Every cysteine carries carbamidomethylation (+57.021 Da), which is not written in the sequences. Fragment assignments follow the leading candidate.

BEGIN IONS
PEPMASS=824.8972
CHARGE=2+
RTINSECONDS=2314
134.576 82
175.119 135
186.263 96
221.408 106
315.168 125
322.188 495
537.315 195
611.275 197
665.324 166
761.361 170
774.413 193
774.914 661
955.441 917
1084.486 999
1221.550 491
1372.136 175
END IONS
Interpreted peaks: 175.12 y1 | 315.17 b3 | 322.19 y2 | 611.28 y9++ | 761.36 y5 | 955.44 y7 | 1084.49 y8 | 1221.55 y9
Sequence: VTNLHEGHFYEFR
Match confidence: 0.99
Runners-up: none in contention
Formula: C76H105N21O21
Mass error: +0.3 ppm
Share of listed intensity explained: 68%
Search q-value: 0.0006
Protein match: Myomesin-3 (Myom3, A2ABU4)
Location: 763-775
Organism: Mus musculus
Observed mass: 1647.780 Da
Order taken from the database: V1-N3, G7-H8, F9-E11

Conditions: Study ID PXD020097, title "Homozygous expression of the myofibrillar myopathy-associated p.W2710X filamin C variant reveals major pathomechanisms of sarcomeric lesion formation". This sample is of Mus musculus origin. Experimental condition: material: soleus muscle fiber sarcoplasm, laser-microdissected; extract: tryptic digest. The digest was prepared with trypsin. The peptides were measured on Q Exactive.